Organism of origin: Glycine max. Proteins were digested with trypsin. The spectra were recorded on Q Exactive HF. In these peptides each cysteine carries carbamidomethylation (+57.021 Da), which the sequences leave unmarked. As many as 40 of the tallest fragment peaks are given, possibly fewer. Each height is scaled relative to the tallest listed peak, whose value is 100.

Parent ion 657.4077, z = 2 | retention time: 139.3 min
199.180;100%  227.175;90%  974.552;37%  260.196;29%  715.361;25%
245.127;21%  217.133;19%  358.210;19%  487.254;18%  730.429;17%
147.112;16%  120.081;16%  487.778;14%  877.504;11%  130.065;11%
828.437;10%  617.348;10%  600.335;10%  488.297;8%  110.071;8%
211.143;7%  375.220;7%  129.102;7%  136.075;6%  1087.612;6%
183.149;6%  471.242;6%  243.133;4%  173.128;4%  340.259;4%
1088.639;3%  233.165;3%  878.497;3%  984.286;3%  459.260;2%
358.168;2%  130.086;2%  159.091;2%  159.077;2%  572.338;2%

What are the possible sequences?
LILPFLELDIK (confidence 0.99)

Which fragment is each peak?
120.081  Imm-F
129.102  y1-H2O
130.086  y1-NH3
147.112  y1
183.149  int(LP-CO)
199.180  a2
211.143  int(LP)
217.133  int(PF-CO)
227.175  b2
243.133  int(LE)
245.127  int(PF)
260.196  y2
340.259  b3
358.210  int(LPF)
375.220  y3
471.242  int(LELD)
487.254  int(PFLE)
487.778  y8++
600.335  int(PFLEL)
617.348  y5
715.361  int(PFLELD)
730.429  y6
877.504  y7
974.552  y8

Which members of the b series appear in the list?
b2 and b3.

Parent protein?
Isocitrate dehydrogenase [NADP] (IDH1, Q06197), residues 33 to 43; number of other genes with the same peptide: 1.

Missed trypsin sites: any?
Zero.

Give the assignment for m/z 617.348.
It is y5 at m/z 617.348: the last 5 residues (ELDIK), charge 1+.